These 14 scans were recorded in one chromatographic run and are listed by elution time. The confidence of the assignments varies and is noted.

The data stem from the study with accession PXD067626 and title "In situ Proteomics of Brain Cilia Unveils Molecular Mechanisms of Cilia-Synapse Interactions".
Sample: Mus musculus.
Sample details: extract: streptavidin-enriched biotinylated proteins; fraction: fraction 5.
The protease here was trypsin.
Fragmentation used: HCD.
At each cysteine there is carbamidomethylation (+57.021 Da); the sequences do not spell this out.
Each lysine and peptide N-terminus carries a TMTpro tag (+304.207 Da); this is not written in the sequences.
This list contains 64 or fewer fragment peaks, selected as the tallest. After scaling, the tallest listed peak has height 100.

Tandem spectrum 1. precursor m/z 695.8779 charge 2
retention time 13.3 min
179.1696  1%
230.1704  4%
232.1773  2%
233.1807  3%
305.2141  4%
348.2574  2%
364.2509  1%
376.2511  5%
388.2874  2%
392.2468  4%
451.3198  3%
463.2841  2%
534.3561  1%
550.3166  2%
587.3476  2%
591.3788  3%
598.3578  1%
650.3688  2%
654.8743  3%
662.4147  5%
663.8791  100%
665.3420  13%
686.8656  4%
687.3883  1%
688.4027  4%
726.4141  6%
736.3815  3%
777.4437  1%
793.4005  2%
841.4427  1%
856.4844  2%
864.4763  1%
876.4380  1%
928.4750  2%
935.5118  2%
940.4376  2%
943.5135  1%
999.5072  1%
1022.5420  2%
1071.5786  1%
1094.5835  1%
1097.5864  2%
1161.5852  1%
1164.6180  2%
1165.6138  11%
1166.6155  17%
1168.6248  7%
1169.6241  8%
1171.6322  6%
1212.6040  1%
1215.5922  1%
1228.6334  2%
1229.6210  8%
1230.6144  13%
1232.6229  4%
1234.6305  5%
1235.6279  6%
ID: SASDAGM[+15.9949]K
Estimated probability: 0.99
Backbone bonds with an ion: 7 of 7 | Species: Mus musculus | Measured neutral mass: 1389.741 Da
Fragment annotation:
305.2141 → tag ion
364.2509 → a1
392.2468 → b1
451.3198 → y1
463.2841 → b2
534.3561 → y2-CH4SO
550.3166 → b3
591.3788 → y3-CH4SO
598.3578 → y2
662.4147 → y4-CH4SO
663.8791 → p-CH4SO++
665.3420 → b4
726.4141 → y4
736.3815 → b5
777.4437 → y5-CH4SO
793.4005 → b6
841.4427 → y5
864.4763 → y6-CH4SO
876.4380 → b7-CH4SO
928.4750 → y6
935.5118 → y7-CH4SO
940.4376 → b7
999.5072 → y7

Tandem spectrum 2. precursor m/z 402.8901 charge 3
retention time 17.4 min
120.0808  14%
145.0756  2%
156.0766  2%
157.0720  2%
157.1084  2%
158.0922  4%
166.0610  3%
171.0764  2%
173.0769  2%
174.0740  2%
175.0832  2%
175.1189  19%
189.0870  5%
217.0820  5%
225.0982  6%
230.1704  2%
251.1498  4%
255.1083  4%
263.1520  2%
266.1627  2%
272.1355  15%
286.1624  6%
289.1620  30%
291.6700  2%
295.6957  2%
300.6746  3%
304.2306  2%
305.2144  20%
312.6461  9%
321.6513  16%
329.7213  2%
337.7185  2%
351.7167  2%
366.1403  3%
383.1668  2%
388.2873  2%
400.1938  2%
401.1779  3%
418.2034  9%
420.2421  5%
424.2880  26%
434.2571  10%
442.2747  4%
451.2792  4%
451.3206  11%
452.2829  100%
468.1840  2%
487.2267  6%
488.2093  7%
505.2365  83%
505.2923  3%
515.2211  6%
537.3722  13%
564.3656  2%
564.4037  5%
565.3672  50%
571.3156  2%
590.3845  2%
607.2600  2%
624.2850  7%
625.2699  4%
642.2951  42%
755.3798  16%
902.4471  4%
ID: FIHSENR
Estimated probability: 0.99
Backbone bonds with an ion: 6 of 6 | Measured neutral mass: 1205.648 Da
Fragment annotation:
120.0808 → imm. F
157.1084 → y1-H2O
158.0922 → y1-NH3
175.1189 → y1
189.0870 → int. SE-CO
217.0820 → int. SE
225.0982 → int. HS
251.1498 → int. IH
272.1355 → y2-NH3
289.1620 → y2
305.2144 → tag ion
312.6461 → y5-H2O++
321.6513 → y5++
351.7167 → b3++
400.1938 → y3-H2O
401.1779 → y3-NH3
418.2034 → y3
424.2880 → a1
452.2829 → b1
468.1840 → int. HSEN
487.2267 → y4-H2O
488.2093 → y4-NH3
505.2365 → y4
537.3722 → a2
565.3672 → b2
624.2850 → y5-H2O
625.2699 → y5-NH3
642.2951 → y5
755.3798 → y6

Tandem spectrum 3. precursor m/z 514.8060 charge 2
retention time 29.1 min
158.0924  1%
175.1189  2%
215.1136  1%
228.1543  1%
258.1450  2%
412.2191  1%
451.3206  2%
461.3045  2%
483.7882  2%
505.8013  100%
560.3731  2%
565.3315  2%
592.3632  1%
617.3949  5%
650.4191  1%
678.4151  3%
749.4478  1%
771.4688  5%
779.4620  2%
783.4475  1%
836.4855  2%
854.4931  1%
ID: GVVGPGPAA
Estimated probability: 0.50
Measured neutral mass: 1027.597 Da
Fragment annotation:
258.1450 → y3
412.2191 → y5
461.3045 → b2
505.8013 → p-H2O++
560.3731 → b3
617.3949 → b4
771.4688 → b6

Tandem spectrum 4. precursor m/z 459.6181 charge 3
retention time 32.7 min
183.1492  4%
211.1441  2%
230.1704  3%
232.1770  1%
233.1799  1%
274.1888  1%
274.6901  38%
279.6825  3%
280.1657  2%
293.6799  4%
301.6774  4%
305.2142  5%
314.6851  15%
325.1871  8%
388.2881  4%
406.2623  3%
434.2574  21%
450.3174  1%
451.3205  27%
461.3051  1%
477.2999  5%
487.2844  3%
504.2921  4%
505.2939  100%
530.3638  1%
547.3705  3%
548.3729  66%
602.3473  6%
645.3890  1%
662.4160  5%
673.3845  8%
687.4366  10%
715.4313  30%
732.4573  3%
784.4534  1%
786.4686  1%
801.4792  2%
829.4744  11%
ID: EAPLNPK
Estimated probability: 0.99
Backbone bonds with an ion: 6 of 6 | Measured neutral mass: 1375.832 Da
Fragment annotation:
183.1492 → int. PL-CO
211.1441 → int. PL
274.6901 → y2++
305.2142 → tag ion
325.1871 → int. PLN
406.2623 → a1
434.2574 → b1
451.3205 → y1
477.2999 → a2
487.2844 → b2-H2O
505.2939 → b2
530.3638 → y2-H2O
548.3729 → y2
602.3473 → b3
645.3890 → y3-NH3
662.4160 → y3
687.4366 → a4
715.4313 → b4
801.4792 → a5
829.4744 → b5

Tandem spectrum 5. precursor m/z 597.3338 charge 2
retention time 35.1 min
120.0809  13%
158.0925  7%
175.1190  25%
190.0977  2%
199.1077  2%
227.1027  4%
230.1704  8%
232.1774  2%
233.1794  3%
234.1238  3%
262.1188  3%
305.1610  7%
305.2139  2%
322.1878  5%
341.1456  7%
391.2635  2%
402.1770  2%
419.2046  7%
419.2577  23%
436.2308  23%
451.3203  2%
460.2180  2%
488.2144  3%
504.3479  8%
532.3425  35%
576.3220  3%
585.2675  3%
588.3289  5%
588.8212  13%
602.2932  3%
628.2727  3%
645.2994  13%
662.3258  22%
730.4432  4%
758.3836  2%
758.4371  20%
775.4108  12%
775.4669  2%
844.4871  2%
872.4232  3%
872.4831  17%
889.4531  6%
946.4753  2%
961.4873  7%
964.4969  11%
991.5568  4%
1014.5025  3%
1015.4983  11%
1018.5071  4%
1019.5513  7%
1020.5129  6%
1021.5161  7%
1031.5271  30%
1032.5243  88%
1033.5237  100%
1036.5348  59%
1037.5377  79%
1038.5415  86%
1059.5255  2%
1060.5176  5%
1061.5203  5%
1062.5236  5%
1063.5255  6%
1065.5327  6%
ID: NLPENFR
Estimated probability: 0.98
Backbone bonds with an ion: 5 of 6 | Species: Mus musculus | Measured neutral mass: 1192.653 Da
Fragment annotation:
120.0809 → imm. F
158.0925 → y1-NH3
175.1190 → y1
305.1610 → y2-NH3
305.2139 → tag ion
322.1878 → y2
341.1456 → int. PEN
391.2635 → a1
419.2046 → y3-NH3
419.2577 → b1
436.2308 → y3
488.2144 → int. PENF
504.3479 → a2
532.3425 → b2
588.3289 → p-H2O++
588.8212 → p-NH3++
645.2994 → y5-NH3
662.3258 → y5
730.4432 → a4
758.3836 → y6-NH3
758.4371 → b4
775.4108 → y6
844.4871 → a5
872.4831 → b5
991.5568 → a6
1019.5513 → b6

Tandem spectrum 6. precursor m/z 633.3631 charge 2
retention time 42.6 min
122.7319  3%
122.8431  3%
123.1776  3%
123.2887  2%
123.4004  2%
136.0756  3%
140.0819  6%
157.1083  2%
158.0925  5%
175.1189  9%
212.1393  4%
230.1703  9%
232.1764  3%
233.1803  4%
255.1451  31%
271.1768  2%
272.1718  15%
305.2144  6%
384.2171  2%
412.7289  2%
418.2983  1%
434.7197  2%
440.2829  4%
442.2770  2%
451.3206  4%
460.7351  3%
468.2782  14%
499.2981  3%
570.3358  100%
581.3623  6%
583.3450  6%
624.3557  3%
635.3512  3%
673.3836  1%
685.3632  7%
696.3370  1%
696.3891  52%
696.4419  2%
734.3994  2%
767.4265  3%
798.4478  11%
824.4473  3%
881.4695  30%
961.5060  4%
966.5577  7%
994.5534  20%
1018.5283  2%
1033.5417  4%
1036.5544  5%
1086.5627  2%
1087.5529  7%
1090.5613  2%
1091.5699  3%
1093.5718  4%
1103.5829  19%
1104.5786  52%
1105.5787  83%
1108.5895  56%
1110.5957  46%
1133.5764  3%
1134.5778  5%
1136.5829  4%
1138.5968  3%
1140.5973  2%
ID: YLDAGGIPR
Estimated probability: 0.99
Backbone bonds with an ion: 8 of 8 | Species: Mus musculus | Measured neutral mass: 1264.712 Da
Fragment annotation:
136.0756 → imm. Y
157.1083 → y1-H2O
158.0925 → y1-NH3
175.1189 → y1
255.1451 → y2-NH3
272.1718 → y2
305.2144 → tag ion
440.2829 → a1
442.2770 → y4
468.2782 → b1
499.2981 → y5
570.3358 → y6
581.3623 → b2
624.3557 → p-H2O++
685.3632 → y7
696.3891 → b3
767.4265 → b4
798.4478 → y8
824.4473 → b5
881.4695 → b6
966.5577 → a7
994.5534 → b7

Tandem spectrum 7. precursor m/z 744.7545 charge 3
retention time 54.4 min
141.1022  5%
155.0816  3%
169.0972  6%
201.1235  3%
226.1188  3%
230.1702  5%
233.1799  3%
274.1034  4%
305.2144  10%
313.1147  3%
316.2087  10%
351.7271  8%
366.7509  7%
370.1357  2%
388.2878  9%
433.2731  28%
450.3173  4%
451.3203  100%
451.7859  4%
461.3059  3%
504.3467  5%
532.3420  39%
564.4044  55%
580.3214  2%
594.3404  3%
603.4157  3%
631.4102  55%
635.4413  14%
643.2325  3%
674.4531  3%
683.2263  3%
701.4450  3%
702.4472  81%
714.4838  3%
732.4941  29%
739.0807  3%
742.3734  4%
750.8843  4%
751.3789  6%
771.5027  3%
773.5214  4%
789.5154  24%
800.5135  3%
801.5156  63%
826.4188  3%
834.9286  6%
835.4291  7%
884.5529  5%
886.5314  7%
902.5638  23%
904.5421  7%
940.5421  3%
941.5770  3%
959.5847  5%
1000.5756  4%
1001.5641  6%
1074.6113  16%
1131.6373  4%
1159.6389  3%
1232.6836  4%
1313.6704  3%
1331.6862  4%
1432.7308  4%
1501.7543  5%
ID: QVVAVTGDGTND[-18.0106]GPALK
Estimated probability: 0.40
Lower-ranked matches: QVVAVTGDGT[-18.0106]NDGPALK, 0.40
The doubt is over which residue is modified.
Measured neutral mass: 2231.242 Da
Fragment annotation (top candidate):
141.1022 → int. PA-CO
155.0816 → int. GP
169.0972 → int. PA
201.1235 → int. VT
226.1188 → int. GPA
274.1034 → int. TGD
305.2144 → tag ion
313.1147 → int. TND[-18.0106]
366.7509 → y4++
370.1357 → int. GTND[-18.0106]
433.2731 → b1
451.3203 → y1
504.3467 → a2
532.3420 → b2
564.4044 → y2
603.4157 → a3
631.4102 → b3
635.4413 → y3
674.4531 → a4
702.4472 → b4
714.4838 → y4-H2O
732.4941 → y4
739.0807 → p-NH3+++
773.5214 → a5
789.5154 → y5
801.5156 → b5
884.5529 → b6-H2O
886.5314 → y6
902.5638 → b6
941.5770 → b7-H2O
959.5847 → b7
1000.5756 → y7
1074.6113 → b8
1131.6373 → b9
1232.6836 → b10
1313.6704 → y11-NH3

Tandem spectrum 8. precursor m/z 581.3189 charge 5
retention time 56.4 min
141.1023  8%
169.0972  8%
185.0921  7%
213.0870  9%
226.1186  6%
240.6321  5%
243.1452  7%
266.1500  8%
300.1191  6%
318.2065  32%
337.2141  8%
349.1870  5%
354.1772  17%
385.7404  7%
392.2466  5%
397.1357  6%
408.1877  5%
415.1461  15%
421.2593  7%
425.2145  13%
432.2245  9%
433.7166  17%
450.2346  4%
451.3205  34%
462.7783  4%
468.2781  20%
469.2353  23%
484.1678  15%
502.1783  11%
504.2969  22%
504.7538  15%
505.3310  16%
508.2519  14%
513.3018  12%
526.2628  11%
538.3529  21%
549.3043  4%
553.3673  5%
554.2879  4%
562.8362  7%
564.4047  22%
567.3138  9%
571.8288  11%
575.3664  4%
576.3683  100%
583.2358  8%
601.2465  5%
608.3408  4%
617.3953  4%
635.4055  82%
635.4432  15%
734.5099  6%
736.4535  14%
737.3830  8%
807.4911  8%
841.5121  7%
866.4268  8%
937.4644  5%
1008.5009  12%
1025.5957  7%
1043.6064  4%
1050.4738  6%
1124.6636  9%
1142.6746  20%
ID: SFLDSRHLDHYTVYNLSPK picked at isotope +2
Estimated probability: 0.30
Lower-ranked matches: SFLDSRHLDHYTVYNLPSK picked at isotope +2, 0.15
The peaks leave doubt about the order of one residue pair.
Measured neutral mass: 2901.558 Da (M+2 peak)
Fragment annotation (top candidate):
318.2065 → y3++
392.2466 → b1
451.3205 → y1
504.2969 → y6-H2O++
513.3018 → y6++
562.8362 → y7++
617.3953 → y3-H2O
635.4055 → y3
1025.5957 → y6
1124.6636 → y7

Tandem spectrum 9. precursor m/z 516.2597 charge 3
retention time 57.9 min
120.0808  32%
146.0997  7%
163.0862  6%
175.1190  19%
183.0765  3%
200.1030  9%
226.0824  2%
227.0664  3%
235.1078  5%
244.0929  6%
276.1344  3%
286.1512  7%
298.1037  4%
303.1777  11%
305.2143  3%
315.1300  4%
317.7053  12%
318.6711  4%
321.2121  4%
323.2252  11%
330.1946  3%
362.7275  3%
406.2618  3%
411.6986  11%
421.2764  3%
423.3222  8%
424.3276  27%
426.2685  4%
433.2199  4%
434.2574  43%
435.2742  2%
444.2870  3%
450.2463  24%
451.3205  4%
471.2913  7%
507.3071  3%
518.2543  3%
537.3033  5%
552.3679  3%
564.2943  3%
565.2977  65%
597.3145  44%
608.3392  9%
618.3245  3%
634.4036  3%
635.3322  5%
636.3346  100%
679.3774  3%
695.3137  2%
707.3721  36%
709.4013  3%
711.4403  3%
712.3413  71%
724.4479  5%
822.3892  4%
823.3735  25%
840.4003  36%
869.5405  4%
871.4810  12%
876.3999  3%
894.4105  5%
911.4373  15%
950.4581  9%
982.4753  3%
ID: EMAAQDFFQR
Estimated probability: 0.99
Backbone bonds with an ion: 9 of 9 | Species: Mus musculus | Measured neutral mass: 1545.757 Da
Fragment annotation:
120.0808 → imm. F
175.1190 → y1
200.1030 → int. AQ
244.0929 → int. QD
276.1344 → int. FQ
286.1512 → y2-NH3
303.1777 → y2
305.2143 → tag ion
315.1300 → int. AQD
406.2618 → a1
411.6986 → y6-H2O++
433.2199 → y3-NH3
434.2574 → b1
450.2463 → y3
537.3033 → a2
565.2977 → b2
597.3145 → y4
608.3392 → a3
618.3245 → b3-H2O
636.3346 → b3
679.3774 → a4
695.3137 → y5-NH3
707.3721 → b4
712.3413 → y5
822.3892 → y6-H2O
823.3735 → y6-NH3
840.4003 → y6
894.4105 → y7-NH3
911.4373 → y7
950.4581 → b6
982.4753 → y8

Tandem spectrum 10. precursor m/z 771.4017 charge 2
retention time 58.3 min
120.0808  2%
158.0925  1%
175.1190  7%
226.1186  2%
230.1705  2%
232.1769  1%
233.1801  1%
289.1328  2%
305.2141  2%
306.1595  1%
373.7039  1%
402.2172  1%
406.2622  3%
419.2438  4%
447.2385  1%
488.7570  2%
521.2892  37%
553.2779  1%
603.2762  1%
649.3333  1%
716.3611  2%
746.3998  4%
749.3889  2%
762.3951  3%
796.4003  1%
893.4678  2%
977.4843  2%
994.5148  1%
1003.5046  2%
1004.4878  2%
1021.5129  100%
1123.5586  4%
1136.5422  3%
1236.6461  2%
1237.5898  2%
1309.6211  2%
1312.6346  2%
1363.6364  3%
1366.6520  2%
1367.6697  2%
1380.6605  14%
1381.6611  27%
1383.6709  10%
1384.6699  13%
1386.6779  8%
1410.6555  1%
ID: TDPQFTELMR
Estimated probability: 0.99
Backbone bonds with an ion: 8 of 9 | Measured neutral mass: 1540.789 Da
Fragment annotation:
120.0808 → imm. F
158.0925 → y1-NH3
175.1190 → y1
226.1186 → int. PQ
289.1328 → y2-NH3
305.2141 → tag ion
306.1595 → y2
402.2172 → y3-NH3
406.2622 → b1
419.2438 → y3
521.2892 → b2
603.2762 → int. PQFTE
649.3333 → y5
716.3611 → int. PQFTEL
746.3998 → b4
762.3951 → p-H2O++
796.4003 → y6
893.4678 → b5
977.4843 → b6-NH3
994.5148 → b6
1003.5046 → y8-H2O
1004.4878 → y8-NH3
1021.5129 → y8
1123.5586 → b7
1136.5422 → y9
1236.6461 → b8

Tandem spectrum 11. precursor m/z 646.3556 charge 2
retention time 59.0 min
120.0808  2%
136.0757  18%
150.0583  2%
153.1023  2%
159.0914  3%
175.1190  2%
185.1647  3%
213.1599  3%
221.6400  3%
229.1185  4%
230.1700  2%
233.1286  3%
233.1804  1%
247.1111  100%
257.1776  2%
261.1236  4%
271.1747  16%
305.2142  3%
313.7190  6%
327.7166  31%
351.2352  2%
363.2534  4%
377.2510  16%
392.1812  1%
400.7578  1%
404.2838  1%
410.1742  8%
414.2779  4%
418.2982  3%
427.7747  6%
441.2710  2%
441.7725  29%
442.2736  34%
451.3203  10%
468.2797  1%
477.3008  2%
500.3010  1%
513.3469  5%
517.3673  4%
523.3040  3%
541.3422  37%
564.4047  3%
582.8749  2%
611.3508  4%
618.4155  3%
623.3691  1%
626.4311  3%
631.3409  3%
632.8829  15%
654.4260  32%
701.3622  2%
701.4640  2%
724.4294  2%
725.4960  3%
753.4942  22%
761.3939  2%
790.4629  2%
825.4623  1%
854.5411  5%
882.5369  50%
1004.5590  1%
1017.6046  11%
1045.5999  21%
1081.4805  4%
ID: HVLVEYPM
Estimated probability: 0.99
Backbone bonds with an ion: 7 of 7 | Species: Mus musculus | Measured neutral mass: 1290.697 Da
Fragment annotation:
136.0757 → imm. Y
150.0583 → y1
185.1647 → int. VL-CO
213.1599 → int. VL
229.1185 → int. VE
233.1286 → int. YP-CO
247.1111 → y2
261.1236 → int. YP
305.2142 → tag ion
377.2510 → b4++
392.1812 → int. VEY
410.1742 → y3
414.2779 → a1
441.2710 → int. VLVE
441.7725 → b5++
442.2736 → b1
513.3469 → a2
523.3040 → b6++
541.3422 → b2
626.4311 → a3
654.4260 → b3
725.4960 → a4
753.4942 → b4
854.5411 → a5
882.5369 → b5
1017.6046 → a6
1045.5999 → b6

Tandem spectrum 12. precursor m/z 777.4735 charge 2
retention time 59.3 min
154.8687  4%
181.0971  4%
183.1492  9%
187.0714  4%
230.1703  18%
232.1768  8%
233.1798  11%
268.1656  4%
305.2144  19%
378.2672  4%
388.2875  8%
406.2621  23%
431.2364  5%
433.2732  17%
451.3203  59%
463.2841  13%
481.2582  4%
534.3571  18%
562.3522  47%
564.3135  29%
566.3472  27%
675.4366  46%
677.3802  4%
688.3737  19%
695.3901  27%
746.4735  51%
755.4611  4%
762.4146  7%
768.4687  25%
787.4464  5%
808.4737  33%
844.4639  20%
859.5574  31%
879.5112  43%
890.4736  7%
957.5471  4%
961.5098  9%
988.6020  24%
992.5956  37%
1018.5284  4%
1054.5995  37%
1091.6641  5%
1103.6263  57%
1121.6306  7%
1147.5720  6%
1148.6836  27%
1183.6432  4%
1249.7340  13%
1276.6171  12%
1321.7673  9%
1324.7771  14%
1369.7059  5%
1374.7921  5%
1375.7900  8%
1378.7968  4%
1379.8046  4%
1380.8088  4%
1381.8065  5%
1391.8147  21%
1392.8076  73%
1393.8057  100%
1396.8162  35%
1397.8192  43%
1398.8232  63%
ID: TGVLALEDK
Estimated probability: 0.99
Backbone bonds with an ion: 8 of 8 | Measured neutral mass: 1552.932 Da
Fragment annotation:
305.2144 → tag ion
378.2672 → a1
406.2621 → b1
451.3203 → y1
463.2841 → b2
534.3571 → a3
562.3522 → b3
566.3472 → y2
675.4366 → b4
677.3802 → y3-H2O
695.3901 → y3
746.4735 → b5
768.4687 → p-H2O++
808.4737 → y4
859.5574 → b6
879.5112 → y5
988.6020 → b7
992.5956 → y6
1091.6641 → y7
1103.6263 → b8
1148.6836 → y8

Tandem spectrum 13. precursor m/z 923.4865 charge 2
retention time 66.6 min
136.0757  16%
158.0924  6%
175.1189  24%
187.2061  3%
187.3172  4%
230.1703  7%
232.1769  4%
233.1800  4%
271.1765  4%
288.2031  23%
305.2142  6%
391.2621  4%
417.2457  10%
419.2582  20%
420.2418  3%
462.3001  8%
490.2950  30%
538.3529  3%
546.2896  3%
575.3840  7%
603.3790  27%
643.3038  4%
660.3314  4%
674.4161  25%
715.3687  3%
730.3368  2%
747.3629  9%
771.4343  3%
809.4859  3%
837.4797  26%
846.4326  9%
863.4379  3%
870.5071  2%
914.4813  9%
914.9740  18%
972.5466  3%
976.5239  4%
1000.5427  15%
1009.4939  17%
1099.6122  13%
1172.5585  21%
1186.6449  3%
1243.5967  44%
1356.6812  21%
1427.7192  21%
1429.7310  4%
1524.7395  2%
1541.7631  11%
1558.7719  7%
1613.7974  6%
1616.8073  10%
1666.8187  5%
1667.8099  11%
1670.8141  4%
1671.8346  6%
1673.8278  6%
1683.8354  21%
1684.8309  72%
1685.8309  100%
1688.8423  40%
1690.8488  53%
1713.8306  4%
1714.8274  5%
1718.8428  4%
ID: NAIAYYVSNEELR
Estimated probability: 0.99
Backbone bonds with an ion: 12 of 12 | Species: Mus musculus | Measured neutral mass: 1844.958 Da
Fragment annotation:
136.0757 → imm. Y
158.0924 → y1-NH3
175.1189 → y1
271.1765 → y2-NH3
288.2031 → y2
305.2142 → tag ion
391.2621 → a1
417.2457 → y3
419.2582 → b1
462.3001 → a2
490.2950 → b2
546.2896 → y4
575.3840 → a3
603.3790 → b3
643.3038 → y5-NH3
660.3314 → y5
674.4161 → b4
730.3368 → y6-NH3
747.3629 → y6
809.4859 → a5
837.4797 → b5
846.4326 → y7
914.4813 → p-H2O++
914.9740 → p-NH3++
972.5466 → a6
1000.5427 → b6
1009.4939 → y8
1099.6122 → b7
1172.5585 → y9
1186.6449 → b8
1243.5967 → y10
1356.6812 → y11
1427.7192 → y12
1429.7310 → b10
1558.7719 → b11

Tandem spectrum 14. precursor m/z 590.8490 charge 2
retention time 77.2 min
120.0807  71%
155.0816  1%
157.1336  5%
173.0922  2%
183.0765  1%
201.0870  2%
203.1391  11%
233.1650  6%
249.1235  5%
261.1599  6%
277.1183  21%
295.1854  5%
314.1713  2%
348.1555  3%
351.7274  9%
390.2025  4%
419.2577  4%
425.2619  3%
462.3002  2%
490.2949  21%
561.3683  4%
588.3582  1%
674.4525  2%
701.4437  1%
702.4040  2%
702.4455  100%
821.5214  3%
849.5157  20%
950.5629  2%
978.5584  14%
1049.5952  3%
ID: NAVLFEAI
Estimated probability: 0.99
Backbone bonds with an ion: 6 of 7 | Species: Mus musculus | Measured neutral mass: 1179.683 Da
Fragment annotation:
120.0807 → imm. F
173.0922 → int. EA-CO
183.0765 → int. EA-H2O
201.0870 → int. EA
203.1391 → y2
233.1650 → int. LF-CO
249.1235 → int. FE-CO
261.1599 → int. LF
277.1183 → int. FE
314.1713 → y3-H2O
348.1555 → int. FEA
390.2025 → int. LFE
419.2577 → b1
462.3002 → a2
490.2949 → b2
561.3683 → a3
674.4525 → a4
702.4455 → b4
821.5214 → a5
849.5157 → b5
950.5629 → a6
978.5584 → b6
1049.5952 → b7